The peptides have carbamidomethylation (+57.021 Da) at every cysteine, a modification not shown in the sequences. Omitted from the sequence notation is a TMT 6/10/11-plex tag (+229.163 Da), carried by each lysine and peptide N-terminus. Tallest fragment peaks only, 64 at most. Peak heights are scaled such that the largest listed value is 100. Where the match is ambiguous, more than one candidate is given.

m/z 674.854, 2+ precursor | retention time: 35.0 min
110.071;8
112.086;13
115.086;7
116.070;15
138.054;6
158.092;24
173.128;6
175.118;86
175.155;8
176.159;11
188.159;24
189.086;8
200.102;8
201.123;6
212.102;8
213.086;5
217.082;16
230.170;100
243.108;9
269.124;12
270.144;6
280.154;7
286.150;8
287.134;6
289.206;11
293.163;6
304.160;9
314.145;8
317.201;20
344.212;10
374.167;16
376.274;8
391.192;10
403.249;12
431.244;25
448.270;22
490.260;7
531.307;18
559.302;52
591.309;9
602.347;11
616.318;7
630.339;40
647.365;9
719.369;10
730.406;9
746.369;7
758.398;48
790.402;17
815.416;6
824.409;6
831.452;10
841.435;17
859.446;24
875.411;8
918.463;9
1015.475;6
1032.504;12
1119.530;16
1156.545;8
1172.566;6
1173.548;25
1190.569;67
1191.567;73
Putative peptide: SNQAQTVSER
Match confidence: high, 99%
PTMs: only the fixed ones; Chemical formula: C51[13C]4H94N17[15N]O21; Calculated mass: 1347.6945 Da; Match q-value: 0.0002; Organism: Homo sapiens; Precursor neutral mass: 1347.693 Da; Residues the ladder does not order: none
Peaks accounted for:
175.118,y1
304.160,y2
391.192,y3
490.260,y4
591.309,y5
719.369,y6
790.402,y7
918.463,y8
1032.504,y9
317.201,b1
431.244,b2
559.302,b3
630.339,b4
758.398,b5
859.446,b6
158.092,y1-NH3
286.150,y2-H2O
287.134,y2-NH3
374.167,y3-NH3
1015.475,y9-NH3
841.435,b6-H2O
289.206,a1
403.249,a2
531.307,a3
602.347,a4
730.406,a5
831.452,a6
173.128,int(TV-CO)
189.086,int(SE-CO)
200.102,int(QA)
201.123,int(TV)
217.082,int(SE)
243.108,int(NQ)
314.145,int(NQA)
112.086,immonium R-NH3
230.170,tag ion

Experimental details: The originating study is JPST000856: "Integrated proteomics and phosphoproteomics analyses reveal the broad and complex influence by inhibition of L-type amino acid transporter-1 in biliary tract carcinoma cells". Organism of origin: Homo sapiens. Cleaved with trypsin. The instrument in this experiment was Q Exactive.